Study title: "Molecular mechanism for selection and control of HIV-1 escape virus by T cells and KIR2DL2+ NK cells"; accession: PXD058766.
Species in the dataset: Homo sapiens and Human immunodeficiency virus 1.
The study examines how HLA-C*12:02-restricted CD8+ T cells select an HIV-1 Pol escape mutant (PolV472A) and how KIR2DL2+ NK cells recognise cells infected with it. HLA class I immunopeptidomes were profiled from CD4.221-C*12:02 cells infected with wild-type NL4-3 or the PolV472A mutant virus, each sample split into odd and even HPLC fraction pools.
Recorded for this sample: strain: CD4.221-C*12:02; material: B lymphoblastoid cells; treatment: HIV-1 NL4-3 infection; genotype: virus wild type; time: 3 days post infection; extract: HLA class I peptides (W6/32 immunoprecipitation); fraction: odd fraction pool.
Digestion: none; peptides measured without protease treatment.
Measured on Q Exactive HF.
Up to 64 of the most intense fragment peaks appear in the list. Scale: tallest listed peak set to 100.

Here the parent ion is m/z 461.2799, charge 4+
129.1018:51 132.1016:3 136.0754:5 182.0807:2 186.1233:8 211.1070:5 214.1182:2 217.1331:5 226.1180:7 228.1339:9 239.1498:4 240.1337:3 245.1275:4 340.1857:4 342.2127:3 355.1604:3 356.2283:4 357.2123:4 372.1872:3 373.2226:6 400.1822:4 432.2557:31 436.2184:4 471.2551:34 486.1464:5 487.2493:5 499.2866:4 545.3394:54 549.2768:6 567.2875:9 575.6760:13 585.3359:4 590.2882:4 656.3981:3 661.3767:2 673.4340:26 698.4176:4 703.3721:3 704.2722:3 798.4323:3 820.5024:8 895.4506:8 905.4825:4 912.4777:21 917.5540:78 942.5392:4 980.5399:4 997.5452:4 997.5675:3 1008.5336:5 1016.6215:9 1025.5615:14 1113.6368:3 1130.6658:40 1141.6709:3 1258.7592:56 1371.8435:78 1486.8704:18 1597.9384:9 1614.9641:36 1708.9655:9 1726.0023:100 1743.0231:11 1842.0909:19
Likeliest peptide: VQKDIKNVPFKIVRAS
Posterior probability: 0.99
Mods: none | Molecular formula: C84H144N24O22 | Error: +1.0 ppm | Matched intensity: 74% | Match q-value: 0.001 | Residues whose order the peaks leave open: V13-S16
Ions assigned:
  186.1233 int(NV-CO)
  211.1070 b2-NH3
  214.1182 int(NV)
  217.1331 int(PF-CO)
  228.1339 b2
  245.1275 int(PF)
  342.2127 int(KNV)
  356.2283 b3
  357.2123 int(KDI)
  372.1872 int(QKD)
  373.2226 int(PFK)
  432.2557 y4
  471.2551 b4
  545.3394 y5
  585.3359 b10 2+
  673.4340 y6
  820.5024 y7
  917.5540 y8
  1016.6215 y9
  1113.6368 y10-NH3
  1130.6658 y10
  1258.7592 y11
  1371.8435 y12
  1486.8704 y13
  1597.9384 y14-NH3
  1614.9641 y14
  1726.0023 y15-NH3
  1743.0231 y15
  1842.0909 parent